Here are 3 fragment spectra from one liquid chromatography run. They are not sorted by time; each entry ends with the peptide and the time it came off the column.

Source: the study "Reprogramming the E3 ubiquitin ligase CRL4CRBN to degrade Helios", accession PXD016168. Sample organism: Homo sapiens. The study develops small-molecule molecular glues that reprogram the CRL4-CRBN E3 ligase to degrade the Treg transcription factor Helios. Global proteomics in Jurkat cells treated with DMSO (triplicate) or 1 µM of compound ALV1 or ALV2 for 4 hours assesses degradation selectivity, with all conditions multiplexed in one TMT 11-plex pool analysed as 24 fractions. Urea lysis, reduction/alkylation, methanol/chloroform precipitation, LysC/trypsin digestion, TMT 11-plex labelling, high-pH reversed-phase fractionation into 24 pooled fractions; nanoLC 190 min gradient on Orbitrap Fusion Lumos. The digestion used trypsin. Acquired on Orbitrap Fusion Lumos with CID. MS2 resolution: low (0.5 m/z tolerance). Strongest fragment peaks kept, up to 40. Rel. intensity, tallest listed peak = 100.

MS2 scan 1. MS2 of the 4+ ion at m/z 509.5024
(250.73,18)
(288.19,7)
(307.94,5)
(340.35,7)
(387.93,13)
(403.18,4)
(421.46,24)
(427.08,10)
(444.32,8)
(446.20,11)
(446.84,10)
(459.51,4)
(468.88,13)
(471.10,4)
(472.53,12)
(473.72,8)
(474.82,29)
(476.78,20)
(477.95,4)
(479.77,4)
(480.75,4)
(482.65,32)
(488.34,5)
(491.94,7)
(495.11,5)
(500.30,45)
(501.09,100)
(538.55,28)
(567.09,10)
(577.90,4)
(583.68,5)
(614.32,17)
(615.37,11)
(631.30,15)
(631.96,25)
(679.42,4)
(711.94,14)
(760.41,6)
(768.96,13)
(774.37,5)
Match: HPSK[TMT6plex]PDPSGEC[Carbamidomethyl]NPDLR
Probability: 99%
Marked peaks: y2 288.19, y3 403.18, y4 500.30, y4(2+) 250.73, y5 614.32, y6 774.37, y6(2+) 387.93, b4 679.42, b4(2+) 340.35, b6(2+) 446.20, b8(2+) 538.55, b9(2+) 567.09, b10(2+) 631.30, b10(3+) 421.46, b11(3+) 474.82
Recorded at 14.4 min

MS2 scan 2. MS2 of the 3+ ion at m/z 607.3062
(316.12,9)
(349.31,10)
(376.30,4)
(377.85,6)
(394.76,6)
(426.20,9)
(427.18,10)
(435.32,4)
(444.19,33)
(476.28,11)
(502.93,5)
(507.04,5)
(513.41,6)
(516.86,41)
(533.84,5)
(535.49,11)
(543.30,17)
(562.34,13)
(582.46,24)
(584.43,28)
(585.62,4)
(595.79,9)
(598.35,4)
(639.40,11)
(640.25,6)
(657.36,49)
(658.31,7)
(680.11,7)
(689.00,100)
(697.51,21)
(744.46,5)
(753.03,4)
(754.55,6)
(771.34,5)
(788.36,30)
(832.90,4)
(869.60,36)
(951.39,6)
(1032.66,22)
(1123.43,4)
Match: [TMT6plex]-GLLALGDYMNVQC[Carbamidomethyl]H
Probability: 99%
Marked peaks: y2 316.12, y3 444.19, y4 543.30, y5 657.36, y6 788.36, y6(2+) 394.76, y7 951.39, y7(2+) 476.28, y8(2+) 533.84, y9 1123.43, y9(2+) 562.34, b3 513.41, b4 584.43, b5 697.51, b5(2+) 349.31, b6 754.55, b7 869.60, b7(2+) 435.32, b8 1032.66, b8(2+) 516.86, b9(2+) 582.46, b11(2+) 689.00, b12(2+) 753.03, b13(2+) 832.90, y3-18 426.20, y3-17 427.18, y6-17 771.34, b11-18(2+) 680.11, b10(2+) or y5-18 639.40, b4 13C 585.62, y5 13C 658.31
Recorded at 166.8 min

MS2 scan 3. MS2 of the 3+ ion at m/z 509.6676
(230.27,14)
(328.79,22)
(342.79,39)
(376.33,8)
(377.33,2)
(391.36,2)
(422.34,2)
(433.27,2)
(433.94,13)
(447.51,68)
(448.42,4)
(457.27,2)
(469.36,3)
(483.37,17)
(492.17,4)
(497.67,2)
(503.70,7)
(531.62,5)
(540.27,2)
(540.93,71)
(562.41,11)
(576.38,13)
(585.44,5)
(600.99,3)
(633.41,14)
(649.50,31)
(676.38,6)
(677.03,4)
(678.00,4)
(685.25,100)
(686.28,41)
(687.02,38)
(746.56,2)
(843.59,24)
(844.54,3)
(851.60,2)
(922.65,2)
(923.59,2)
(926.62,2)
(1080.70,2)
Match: [TMT6plex]-PK[TMT6plex]PIADAK[TMT6plex]
Probability: 99%
Marked peaks: y1 376.33, y2 447.51, y3 562.41, y4 633.41, y5 746.56, y6 843.59, y7(2+) 600.99, b2(2+) 342.79, b5(2+) 483.37, b6 1080.70, b6(2+) 540.93, b7(2+) 576.38, prec-18(3+) 503.70, y1 13C 377.33, y2 13C 448.42, y6 13C 844.54
Recorded at 37.1 min